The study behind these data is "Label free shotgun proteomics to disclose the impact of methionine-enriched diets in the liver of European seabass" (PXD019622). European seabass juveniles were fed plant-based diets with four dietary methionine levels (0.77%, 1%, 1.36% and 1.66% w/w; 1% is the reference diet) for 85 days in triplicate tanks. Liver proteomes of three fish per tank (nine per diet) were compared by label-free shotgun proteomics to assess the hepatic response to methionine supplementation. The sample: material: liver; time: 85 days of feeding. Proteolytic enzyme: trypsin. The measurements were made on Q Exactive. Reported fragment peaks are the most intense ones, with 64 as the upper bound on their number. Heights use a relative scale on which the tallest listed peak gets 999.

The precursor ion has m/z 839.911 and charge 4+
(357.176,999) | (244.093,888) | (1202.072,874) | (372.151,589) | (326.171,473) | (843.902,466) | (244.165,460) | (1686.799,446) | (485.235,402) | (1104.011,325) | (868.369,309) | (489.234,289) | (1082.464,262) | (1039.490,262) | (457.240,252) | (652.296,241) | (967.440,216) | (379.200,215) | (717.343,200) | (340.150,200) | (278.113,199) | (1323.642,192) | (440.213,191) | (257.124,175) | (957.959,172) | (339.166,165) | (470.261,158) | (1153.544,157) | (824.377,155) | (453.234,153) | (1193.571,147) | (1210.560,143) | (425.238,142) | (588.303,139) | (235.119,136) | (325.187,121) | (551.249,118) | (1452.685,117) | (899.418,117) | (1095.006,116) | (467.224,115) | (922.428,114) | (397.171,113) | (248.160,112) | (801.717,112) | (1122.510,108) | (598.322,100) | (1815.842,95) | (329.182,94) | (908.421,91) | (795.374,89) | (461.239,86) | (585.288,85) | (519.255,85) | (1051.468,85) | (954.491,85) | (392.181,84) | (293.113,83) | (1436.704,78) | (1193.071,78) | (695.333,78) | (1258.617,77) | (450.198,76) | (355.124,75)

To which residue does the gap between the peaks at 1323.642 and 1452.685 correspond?
Difference 129.043, in line with glutamate (E) (residue mass 129.043).

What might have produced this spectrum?
GAQDILNELPVEYVEPHELKDVSETGDMTK (99%)

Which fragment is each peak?
internal PH at 235.119, internal QD at 244.093, y2 at 248.160, b3 at 257.124, internal EY at 293.113, internal PVE at 326.171, b4-NH3 at 355.124, internal QDI at 357.176, b4 at 372.151, y3 at 379.200, internal VEY at 392.181, a5 at 457.240, b5-H2O at 467.224, internal QDIL at 470.261, b5 at 485.235, internal PVEY at 489.234, y5 at 551.249, internal PVEYV at 588.303, b6 at 598.322, y6 at 652.296, b7-NH3 at 695.333, internal PVEYVE at 717.343, y14²⁺ at 795.374, y21³⁺ at 801.717, b8-NH3 at 824.377, y15²⁺ at 843.902, y8 at 868.369, y16-H2O²⁺ at 899.418, y16²⁺ at 908.421, b9 at 954.491, y17²⁺ at 957.959, y9 at 967.440, y18²⁺ at 1039.490, y10 at 1082.464, y19-H2O²⁺ at 1095.006, y19²⁺ at 1104.011, y20²⁺ at 1153.544, y21-H2O²⁺ at 1193.071, y21-H2O²⁺ M+1 at 1193.571, y21²⁺ at 1202.072, y11 at 1210.560, y22²⁺ at 1258.617, y12 at 1323.642, y25²⁺ at 1436.704, y13 at 1452.685, y15 at 1686.799, y16 at 1815.842

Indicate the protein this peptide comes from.
Alpha-aminoadipic semialdehyde synthase, mitochondrial (aass, A0A8C4F600), residues 272 to 301.

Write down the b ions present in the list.
b3, b4, b5, b6 and b9.

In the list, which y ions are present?
y2, y3, y5, y6, y8, y9, y10, y11, y12, y13, y14, y15, y16, y17, y18, y19, y20, y21, y22 and y25.